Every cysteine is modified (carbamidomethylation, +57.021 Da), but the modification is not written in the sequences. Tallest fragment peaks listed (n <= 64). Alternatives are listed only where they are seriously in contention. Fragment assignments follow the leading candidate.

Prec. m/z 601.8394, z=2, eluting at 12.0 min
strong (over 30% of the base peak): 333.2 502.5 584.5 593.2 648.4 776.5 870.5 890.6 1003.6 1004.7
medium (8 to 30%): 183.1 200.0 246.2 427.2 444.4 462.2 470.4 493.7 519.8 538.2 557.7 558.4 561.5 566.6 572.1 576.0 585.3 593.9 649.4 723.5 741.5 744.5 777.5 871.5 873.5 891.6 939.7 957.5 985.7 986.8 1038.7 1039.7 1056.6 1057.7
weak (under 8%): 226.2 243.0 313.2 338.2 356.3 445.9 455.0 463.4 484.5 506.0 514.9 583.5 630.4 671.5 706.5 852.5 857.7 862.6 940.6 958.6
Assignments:
y2+ +VK 246.2
y3+ +S 333.2
y4+ +E 462.2
y5+ +V 561.5
y6+ +S 648.4
y7+ +K 776.5
y8+ +N 890.6
y8++ 445.9
y9+ +L 1003.6
y9++ 502.5
y10++ +Q 566.6
b2+ +AQ 200.0
b3+ +L 313.2
b4+ +N 427.2
b7+ +KSV 741.5
b8+ +E 870.5
b9+ +S 957.5
b10+ +V 1056.6
y6-H2O+ 630.4
y8-NH3+ 873.5
b2-NH3+ 183.1
b7-H2O+ 723.5
b8-H2O+ 852.5
b10-H2O+ 1038.7
parent-H2O++ 593.2
y4+ isotope 463.4
y6+ isotope 649.4
y7+ isotope 777.5
b8+ isotope 871.5
y8+ isotope 891.6
b9+ isotope 958.6
y9+ isotope 1004.7
b10+ isotope 1057.7
Candidate peptides:
* AQLNKSVESVK 0.99
Mods: none
Elemental formula: C51H91N15O18
Theoretical neutral mass: 1201.6667 Da
Precursor mass error: -2.0 ppm
Intensity explained: 71%
Cleavages seen: 10 of 10
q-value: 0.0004
From protein: Malate dehydrogenase (mdh, P49814)
Protein positions: 295-305
Species: Bacillus subtilis

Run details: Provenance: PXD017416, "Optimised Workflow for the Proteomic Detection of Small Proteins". The sample under study is from Bacillus subtilis subsp. subtilis str. 168. Sample details: strain: 168 trp+; material: cells (intracellular proteins); extract: Arg-C digest; method: LTQ Orbitrap Elite, CID. Peptides were fragmented with CID. Low-resolution MS/MS; allow 0.5 m/z on fragment masses.